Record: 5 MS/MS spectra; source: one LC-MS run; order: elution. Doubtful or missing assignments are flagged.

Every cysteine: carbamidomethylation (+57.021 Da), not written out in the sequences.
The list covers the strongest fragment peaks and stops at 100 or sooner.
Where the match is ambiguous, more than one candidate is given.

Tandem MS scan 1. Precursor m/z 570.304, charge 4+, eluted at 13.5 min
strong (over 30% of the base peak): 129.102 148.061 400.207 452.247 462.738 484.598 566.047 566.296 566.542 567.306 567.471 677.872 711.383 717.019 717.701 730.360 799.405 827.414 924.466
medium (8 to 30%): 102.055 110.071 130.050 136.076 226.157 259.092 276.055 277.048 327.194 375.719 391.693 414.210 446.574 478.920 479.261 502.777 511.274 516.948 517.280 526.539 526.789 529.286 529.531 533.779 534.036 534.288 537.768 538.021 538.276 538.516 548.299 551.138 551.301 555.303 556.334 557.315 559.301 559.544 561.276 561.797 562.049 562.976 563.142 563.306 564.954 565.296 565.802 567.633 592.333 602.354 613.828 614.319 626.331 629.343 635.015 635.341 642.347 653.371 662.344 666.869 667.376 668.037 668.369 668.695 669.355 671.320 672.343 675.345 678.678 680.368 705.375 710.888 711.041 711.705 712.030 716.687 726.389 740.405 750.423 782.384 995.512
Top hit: KAGKNQGDPKKMAPPPKEVEE [0.90]
Modifications: none | Explained intensity: 48% | Cleavages seen: 9 of 20 | Taxon: Homo sapiens | Order not shown by the fragments: A2-D8, P9-M12, P16-E18
Ion assignments:
148.061  y1
730.360  y6
827.414  y7
414.210  y7(2+)
924.466  y8
462.738  y8(2+)
995.512  y9
740.405  y13(2+)
538.276  y20(4+)
799.405  b8
400.207  b8(2+)
642.347  b12(2+)
677.872  b13(2+)
452.247  b13(3+)
726.389  b14(2+)
484.598  b14(3+)
516.948  b15(3+)
635.015  b18(3+)
668.037  b19(3+)
711.041  b20(3+)
130.050  y1-18
259.092  y2-18
782.384  b8-17
391.693  b8-17(2+)
669.355  b13-17(2+)
565.802  p-18(4+)
566.047  p-17(4+)
102.055  immonium E
517.280  b15(3+) isotope
566.296  p-17(4+) isotope
566.542  p-17(4+) 2nd isotope
668.369  b19(3+) isotope

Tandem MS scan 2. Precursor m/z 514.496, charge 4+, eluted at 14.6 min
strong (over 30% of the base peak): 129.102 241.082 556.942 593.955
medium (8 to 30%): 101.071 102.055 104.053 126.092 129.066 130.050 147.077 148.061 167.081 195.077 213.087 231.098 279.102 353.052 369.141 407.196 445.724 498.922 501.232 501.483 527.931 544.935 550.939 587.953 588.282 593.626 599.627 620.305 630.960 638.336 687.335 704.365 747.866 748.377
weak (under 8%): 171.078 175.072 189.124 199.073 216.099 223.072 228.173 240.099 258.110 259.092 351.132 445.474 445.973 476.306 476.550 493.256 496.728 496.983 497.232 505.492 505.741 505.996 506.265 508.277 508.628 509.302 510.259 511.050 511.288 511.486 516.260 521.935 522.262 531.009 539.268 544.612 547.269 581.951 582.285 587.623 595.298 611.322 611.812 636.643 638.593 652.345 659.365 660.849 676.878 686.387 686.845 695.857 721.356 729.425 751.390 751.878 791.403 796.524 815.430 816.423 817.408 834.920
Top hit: EEQSSSSVKKDETNVKME [0.99]
Modifications: none | Explained intensity: 38% | Cleavages seen: 14 of 17 | Taxon: Homo sapiens | Order not shown by the fragments: K10-E12
Ion assignments:
148.061  y1
279.102  y2
407.196  y3
506.265  y4
620.305  y5
721.356  y6
547.269  y9(2+)
611.322  y10(2+)
660.849  y11(2+)
704.365  y12(2+)
747.866  y13(2+)
498.922  y13(3+)
791.403  y14(2+)
527.931  y14(3+)
834.920  y15(2+)
556.942  y15(3+)
599.627  y16(3+)
259.092  b2
636.643  b17(3+)
130.050  y1-18
695.857  y12-17(2+)
241.082  b2-18
369.141  b3-18
102.055  a1
231.098  a2
101.071  immonium Q
104.053  immonium M

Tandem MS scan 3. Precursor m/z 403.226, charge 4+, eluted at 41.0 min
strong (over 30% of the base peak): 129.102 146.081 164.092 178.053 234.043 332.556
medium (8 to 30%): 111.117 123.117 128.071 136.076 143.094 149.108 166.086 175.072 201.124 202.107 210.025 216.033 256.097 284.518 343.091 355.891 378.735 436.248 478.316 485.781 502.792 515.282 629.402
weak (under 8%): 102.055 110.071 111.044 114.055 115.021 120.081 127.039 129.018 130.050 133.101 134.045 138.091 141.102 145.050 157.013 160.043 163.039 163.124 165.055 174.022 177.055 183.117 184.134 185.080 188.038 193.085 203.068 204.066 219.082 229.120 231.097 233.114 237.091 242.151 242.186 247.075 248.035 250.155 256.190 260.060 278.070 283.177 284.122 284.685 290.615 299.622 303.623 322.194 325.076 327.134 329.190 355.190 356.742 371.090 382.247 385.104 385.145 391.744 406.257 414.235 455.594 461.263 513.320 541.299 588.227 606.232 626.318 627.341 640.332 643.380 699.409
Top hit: DLKGPEVDIKGPKVD [0.45]; DLKGPEVDLKGPKVD [0.45]
Ion assignments (first sequence):
134.045  y1
233.114  y2
515.282  y5
643.380  y6
322.194  y6(2+)
378.735  y7(2+)
436.248  y8(2+)
485.781  y9(2+)
627.341  y12(2+)
461.263  y13(3+)
229.120  b2
414.235  b4
640.332  b6
541.299  y10-18(2+)
201.124  a2
102.055  immonium E

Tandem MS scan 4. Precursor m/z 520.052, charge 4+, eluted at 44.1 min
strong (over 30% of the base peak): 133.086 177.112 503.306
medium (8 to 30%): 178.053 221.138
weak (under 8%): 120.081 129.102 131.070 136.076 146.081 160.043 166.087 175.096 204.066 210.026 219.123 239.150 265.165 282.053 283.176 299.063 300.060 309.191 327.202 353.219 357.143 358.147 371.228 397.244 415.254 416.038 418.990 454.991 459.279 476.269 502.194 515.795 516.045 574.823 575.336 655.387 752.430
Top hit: VARLSQKFPKAEFVEVTK [0.60]
Ion assignments:
476.269  y4
575.336  y5
655.387  b6
129.102  y1-18
515.795  p-17(4+)
120.081  immonium F
516.045  p-17(4+) isotope

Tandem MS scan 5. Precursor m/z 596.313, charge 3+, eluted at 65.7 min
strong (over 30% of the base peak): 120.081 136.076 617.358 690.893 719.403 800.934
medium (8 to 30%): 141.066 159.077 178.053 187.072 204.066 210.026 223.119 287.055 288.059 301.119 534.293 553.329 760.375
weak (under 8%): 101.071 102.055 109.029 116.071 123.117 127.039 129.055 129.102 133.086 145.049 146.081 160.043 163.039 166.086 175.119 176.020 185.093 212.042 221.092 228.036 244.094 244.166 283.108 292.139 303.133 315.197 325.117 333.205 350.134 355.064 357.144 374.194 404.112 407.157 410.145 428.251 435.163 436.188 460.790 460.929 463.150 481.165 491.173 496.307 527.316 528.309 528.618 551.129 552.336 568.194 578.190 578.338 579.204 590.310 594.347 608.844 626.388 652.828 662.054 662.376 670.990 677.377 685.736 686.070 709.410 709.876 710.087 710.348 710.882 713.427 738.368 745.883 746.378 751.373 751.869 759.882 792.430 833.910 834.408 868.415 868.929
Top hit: GEYGFQNALIVRYTR [0.99]
Modifications: none | Explained intensity: 54% | Cleavages seen: 8 of 14 | Taxon: Bos taurus | Order not shown by the fragments: G1-E2, L9-T14
Ion assignments:
175.119  y1
460.790  y7(2+)
496.307  y8(2+)
553.329  y9(2+)
617.358  y10(2+)
690.893  y11(2+)
719.403  y12(2+)
800.934  y13(2+)
534.293  y13(3+)
187.072  b2
350.134  b3
407.157  b4
677.377  y5-17
608.844  y10-17(2+)
159.077  a2
590.310  p-18(3+)
221.092  internal YG
101.071  immonium Q
102.055  immonium E
120.081  immonium F
136.076  immonium Y

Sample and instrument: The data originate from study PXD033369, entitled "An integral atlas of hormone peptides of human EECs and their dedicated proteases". The sample was prepared from Homo sapiens. Lysates: urea lysis, methanol/chloroform peptide extraction; supernatants acidified. Reduction/alkylation, Oasis HLB SPE. Nano-LC C18 (Poroshell 50 cm), 95 min gradient, Orbitrap Exploris 480 DDA, stepped HCD. Conditions of this sample: genotype: CPE knockout. Measurement was carried out with no protease digestion. The spectra were recorded on Orbitrap Exploris 480.